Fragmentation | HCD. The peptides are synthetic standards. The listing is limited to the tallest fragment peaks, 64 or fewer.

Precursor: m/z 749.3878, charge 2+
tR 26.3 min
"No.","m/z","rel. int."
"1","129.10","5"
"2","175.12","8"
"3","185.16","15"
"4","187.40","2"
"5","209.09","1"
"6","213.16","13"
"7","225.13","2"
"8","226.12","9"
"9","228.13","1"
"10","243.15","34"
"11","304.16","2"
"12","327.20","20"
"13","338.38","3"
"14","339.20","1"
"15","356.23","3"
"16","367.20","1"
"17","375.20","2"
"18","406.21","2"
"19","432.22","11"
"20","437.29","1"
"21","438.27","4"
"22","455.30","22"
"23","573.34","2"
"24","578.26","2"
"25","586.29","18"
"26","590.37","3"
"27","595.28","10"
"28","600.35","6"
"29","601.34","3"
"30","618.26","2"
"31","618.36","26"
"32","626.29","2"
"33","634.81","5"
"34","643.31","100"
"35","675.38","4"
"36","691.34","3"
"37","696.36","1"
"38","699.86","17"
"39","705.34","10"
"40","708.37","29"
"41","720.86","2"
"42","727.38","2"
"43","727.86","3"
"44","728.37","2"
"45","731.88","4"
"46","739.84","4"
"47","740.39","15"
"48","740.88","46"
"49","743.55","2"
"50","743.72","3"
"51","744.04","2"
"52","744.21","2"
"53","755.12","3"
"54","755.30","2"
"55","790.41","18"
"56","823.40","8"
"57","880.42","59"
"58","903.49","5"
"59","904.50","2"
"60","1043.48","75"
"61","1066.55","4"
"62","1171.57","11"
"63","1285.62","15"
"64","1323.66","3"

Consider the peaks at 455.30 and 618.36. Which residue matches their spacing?
gap=163.06; residue=tyrosine (Y); residue mass=163.06

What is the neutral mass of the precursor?
The calculation (m/z − 1.00728) × 2 returns 1496.761 Da.

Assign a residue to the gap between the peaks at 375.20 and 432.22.
The peaks are 57.02 apart, matching glycine (G) with residue mass 57.02.

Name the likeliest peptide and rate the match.
VINKYGDLYGAER
Certainty: high, 99%

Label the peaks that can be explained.
y11^2 (643.31), y9 (1043.48), y8 (880.42), precursor-17^2 (740.88), NK internal (243.15), y6 (708.37), b5 (618.36), b4 (455.30), b3 (327.20), y10^2 (586.29), b7 (790.41), y12^2 (699.86), precursor-18^2 (740.39), a2 (185.16), y11 (1285.62), b2 (213.16), y4 (432.22), y10 (1171.57), y5 (595.28), y7 (823.40), y1 (175.12), b5-18 (600.35), y11-17^2 (634.81), b8 (903.49), b6 (675.38), b4-17 (438.27), b12 (1323.66), y6-17 (691.34), a5 (590.37), INK internal (356.23), NKY internal (406.21), y2 (304.16), y3 (375.20), y5-17 (578.26), IN internal (228.13), b4-18 (437.29)

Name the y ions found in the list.
y1, y2, y3, y4, y5, y6, y7, y8, y9, y10, y11 and y12.

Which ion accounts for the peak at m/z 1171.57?
mz=1171.57; ion=y10; description=the last 10 residues (KYGDLYGAER), charge 1+

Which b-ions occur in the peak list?
b2, b3, b4, b5, b6, b7, b8 and b12.